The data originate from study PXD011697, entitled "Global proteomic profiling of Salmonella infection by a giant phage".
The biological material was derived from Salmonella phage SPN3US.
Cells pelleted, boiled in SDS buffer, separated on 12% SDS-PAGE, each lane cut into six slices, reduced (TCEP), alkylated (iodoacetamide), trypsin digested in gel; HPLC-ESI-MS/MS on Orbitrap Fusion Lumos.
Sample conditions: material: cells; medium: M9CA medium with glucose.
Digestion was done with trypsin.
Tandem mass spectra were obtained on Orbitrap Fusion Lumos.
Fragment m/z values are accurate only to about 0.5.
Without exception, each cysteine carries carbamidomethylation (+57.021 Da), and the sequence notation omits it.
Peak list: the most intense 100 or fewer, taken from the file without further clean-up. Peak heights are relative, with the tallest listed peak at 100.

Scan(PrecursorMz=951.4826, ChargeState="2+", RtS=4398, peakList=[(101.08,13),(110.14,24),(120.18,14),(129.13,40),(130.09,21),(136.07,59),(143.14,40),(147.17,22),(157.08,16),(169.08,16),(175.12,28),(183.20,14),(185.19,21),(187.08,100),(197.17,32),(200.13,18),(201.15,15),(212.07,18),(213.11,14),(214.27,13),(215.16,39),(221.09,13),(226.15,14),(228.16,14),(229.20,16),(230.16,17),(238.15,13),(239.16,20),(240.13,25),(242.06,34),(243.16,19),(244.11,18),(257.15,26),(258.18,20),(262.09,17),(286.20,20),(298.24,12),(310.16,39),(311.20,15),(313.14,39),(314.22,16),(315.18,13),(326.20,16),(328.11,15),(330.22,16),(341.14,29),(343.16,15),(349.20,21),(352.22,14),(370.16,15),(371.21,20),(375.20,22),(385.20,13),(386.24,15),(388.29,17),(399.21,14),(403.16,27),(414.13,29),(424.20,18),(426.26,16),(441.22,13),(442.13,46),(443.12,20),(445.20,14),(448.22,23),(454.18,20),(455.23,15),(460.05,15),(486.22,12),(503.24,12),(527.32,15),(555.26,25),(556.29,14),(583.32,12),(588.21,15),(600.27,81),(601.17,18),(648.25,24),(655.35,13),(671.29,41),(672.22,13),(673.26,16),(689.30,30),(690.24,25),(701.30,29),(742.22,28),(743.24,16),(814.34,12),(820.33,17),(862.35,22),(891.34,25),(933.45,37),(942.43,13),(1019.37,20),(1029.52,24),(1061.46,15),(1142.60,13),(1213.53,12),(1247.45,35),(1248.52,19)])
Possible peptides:
#1 (pyro)-QQYGQTALSQLTPDQLK (almost certain)
Theoretical neutral mass: 1900.9531 Da
Error: -1.3 ppm
Explained intensity: 30%
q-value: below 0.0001
Matched peaks: 147.17 = y1 +K, 388.29 = y3 +QL, 503.24 = y4 +D, 600.27 = y5 +P, 701.30 = y6 +T, 814.34 = y7 +L, 1029.52 = y9 +SQ, 1142.60 = y10 +L, 240.13 = b2 +(pyro)-QQ, 403.16 = b3 +Y, 460.05 = b4 +G, 588.21 = b5 +Q, 689.30 = b6 +T, 129.13 = y1-H2O, 371.21 = y3-NH3, 486.22 = y4-NH3, 583.32 = y5-NH3, 385.20 = b3-H2O, 442.13 = b4-H2O, 671.29 = b6-H2O, 742.22 = b7-H2O, 212.07 = a2, 375.20 = a3, 136.07 = immonium Y, 601.17 = y5+i